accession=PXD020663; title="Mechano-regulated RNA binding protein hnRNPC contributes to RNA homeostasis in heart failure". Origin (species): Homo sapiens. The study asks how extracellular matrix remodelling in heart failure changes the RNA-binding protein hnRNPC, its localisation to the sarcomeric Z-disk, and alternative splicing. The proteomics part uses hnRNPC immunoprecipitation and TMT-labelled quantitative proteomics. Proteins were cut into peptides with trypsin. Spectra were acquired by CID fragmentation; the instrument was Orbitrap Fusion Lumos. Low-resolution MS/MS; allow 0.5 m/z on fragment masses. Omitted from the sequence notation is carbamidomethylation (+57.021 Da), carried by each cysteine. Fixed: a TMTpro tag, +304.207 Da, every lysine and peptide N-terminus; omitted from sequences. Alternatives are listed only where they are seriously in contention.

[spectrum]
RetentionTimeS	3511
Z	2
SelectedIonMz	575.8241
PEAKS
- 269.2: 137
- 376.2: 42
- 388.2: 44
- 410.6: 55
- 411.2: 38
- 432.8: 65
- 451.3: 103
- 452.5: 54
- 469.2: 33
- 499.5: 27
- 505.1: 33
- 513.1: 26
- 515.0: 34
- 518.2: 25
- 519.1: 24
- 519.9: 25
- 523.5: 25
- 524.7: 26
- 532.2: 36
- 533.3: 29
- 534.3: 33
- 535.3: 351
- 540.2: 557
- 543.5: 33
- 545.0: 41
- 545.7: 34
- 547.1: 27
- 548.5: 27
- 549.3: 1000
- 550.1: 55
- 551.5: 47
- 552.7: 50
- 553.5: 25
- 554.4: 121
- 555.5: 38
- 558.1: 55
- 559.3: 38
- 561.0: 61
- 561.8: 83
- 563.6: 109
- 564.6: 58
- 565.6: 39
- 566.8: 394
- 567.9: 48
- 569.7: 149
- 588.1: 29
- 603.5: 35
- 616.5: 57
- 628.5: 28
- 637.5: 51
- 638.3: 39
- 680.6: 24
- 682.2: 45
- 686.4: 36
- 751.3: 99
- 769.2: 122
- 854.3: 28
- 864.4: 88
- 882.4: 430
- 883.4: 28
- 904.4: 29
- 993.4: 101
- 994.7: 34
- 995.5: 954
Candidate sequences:
1. TEFSIIH: 95%
Monoisotopic mass: 1149.6355 Da; Explained intensity: 43%; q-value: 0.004; From protein: Myosin-11 (MYH11, P35749); Protein positions: 573-579; Species: Homo sapiens; Measured neutral mass: 1149.634 Da; Stretches of unproven order: T1-E2
Peaks accounted for: y2 at 269.2; y4-H2O at 451.3; y4 at 469.2; b2 at 535.3; prec-H2O^2+ at 566.8; y5 at 616.5; b3 at 682.2; b4-H2O at 751.3; b4 at 769.2; b5-H2O at 864.4; b5 at 882.4; b5 13C at 883.4; b6 at 995.5